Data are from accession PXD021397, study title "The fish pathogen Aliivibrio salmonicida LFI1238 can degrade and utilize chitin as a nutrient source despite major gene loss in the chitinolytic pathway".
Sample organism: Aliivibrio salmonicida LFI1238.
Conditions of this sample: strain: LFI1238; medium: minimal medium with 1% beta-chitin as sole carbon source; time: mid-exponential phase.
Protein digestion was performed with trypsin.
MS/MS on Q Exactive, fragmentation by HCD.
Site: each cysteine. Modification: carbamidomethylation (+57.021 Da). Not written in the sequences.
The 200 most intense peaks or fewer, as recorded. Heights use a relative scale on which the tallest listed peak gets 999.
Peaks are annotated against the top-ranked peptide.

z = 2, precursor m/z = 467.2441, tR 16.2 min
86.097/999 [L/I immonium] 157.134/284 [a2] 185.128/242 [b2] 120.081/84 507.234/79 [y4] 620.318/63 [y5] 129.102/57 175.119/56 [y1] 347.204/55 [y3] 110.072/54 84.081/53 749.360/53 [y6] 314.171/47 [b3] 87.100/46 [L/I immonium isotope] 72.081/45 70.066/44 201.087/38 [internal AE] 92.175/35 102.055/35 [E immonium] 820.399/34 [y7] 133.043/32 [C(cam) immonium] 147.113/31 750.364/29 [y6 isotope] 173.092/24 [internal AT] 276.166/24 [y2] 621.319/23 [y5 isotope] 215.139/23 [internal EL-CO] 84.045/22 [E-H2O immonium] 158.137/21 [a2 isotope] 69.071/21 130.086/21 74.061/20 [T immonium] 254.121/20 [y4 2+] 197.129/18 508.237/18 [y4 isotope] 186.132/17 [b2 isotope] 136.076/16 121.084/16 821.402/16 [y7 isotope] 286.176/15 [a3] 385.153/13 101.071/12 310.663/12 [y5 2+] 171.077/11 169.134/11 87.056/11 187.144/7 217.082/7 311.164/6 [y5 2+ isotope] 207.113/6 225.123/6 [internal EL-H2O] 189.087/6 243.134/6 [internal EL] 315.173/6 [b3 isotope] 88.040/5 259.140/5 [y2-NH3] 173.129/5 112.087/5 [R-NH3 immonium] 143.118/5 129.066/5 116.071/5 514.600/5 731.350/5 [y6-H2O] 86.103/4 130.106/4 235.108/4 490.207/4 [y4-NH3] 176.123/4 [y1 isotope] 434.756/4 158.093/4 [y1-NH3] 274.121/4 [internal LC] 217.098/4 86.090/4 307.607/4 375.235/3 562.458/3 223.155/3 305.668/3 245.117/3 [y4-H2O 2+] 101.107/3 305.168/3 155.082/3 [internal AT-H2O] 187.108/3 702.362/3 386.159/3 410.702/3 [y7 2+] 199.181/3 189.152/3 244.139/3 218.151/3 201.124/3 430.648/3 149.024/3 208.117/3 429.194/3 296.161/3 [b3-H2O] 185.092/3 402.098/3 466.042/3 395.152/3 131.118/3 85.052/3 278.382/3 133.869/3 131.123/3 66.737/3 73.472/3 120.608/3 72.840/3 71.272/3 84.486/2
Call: IAELCATR
Reliability: 0.99
Matched intensity: 77%; Bonds covered: 7 of 7; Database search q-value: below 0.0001; From protein: Large ribosomal subunit protein uL18 (rplR, B6EPU1); Position in protein: 18-25; Taxon: Aliivibrio salmonicida; Residues whose order the peaks leave open: none